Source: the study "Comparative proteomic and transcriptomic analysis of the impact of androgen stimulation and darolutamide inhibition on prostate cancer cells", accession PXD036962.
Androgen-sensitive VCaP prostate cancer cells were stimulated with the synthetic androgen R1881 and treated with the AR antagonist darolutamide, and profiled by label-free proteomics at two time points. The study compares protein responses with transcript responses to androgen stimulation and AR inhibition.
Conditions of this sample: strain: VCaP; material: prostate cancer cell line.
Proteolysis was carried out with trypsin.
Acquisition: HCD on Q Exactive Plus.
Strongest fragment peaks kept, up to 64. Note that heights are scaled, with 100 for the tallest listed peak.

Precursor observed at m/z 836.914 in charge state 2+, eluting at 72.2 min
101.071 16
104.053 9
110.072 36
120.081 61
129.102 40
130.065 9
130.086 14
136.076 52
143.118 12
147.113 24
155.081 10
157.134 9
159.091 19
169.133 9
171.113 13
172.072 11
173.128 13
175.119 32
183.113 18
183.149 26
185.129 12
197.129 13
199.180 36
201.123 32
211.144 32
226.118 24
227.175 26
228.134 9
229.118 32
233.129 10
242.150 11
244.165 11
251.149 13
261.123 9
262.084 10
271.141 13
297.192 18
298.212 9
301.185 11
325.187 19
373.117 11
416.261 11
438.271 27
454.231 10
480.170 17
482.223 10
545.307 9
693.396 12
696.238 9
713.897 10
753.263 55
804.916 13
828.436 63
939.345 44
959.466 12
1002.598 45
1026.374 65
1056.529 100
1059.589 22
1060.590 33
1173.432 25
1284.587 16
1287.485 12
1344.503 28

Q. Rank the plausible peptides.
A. LLENM[Oxidation]PMPWEQIR
P(correct): 99%

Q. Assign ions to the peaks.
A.
101.071  imm Q
104.053  imm M
159.091  imm W
175.119  y1
199.180  a2
227.175  b2
416.261  y3
545.307  y4
804.916  p-CH4SO++
828.436  y6
1056.529  y8